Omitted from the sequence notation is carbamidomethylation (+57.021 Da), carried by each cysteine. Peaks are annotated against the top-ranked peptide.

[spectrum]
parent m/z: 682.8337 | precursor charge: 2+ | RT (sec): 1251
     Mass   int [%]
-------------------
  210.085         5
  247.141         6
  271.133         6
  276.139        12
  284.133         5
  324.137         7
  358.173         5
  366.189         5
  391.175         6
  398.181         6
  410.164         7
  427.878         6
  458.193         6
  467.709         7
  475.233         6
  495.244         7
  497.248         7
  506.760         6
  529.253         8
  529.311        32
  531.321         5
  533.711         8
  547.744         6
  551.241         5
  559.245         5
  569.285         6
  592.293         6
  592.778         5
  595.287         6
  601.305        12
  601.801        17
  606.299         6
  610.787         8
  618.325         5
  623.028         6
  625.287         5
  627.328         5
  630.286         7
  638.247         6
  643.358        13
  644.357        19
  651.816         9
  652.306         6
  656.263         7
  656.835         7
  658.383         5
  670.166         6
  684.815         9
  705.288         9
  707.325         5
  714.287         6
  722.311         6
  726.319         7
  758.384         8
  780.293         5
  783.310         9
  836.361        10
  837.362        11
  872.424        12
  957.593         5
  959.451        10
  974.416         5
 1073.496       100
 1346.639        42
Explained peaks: y4 529.311, y5 +N 643.358, y6 +D 758.384, y7 +N 872.424, y8 +S 959.451, y9 +N 1073.496, y10²⁺ +K 601.305, b6 722.311, b7 +N 836.361, y10-H2O²⁺ 592.293, y10-NH3²⁺ 592.778, b4-H2O 475.233, b6-NH3 705.288, b7-NH3²⁺ 410.164, b8-H2O²⁺ 458.193, b9-H2O²⁺ 551.241, internal NPW 398.181, internal NPWV 497.248, y10²⁺ 13C 601.801, b7 13C 837.362
Best hit: YKNSNDNPWVK
Confidence in the match: high, 99%
Modifications: none; Calculated monoisotopic mass: 1363.6521 Da; From protein: Cytochrome c1 (CCNA_00507, A0A0H3C704); Organism: Caulobacter vibrioides

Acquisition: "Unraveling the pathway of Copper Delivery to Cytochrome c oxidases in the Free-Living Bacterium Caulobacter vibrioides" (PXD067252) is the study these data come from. Taxon: Caulobacter vibrioides NA1000. Sample details: strain: NA1000; material: whole cells. Digested with trypsin. MS/MS acquired on timsTOF Pro.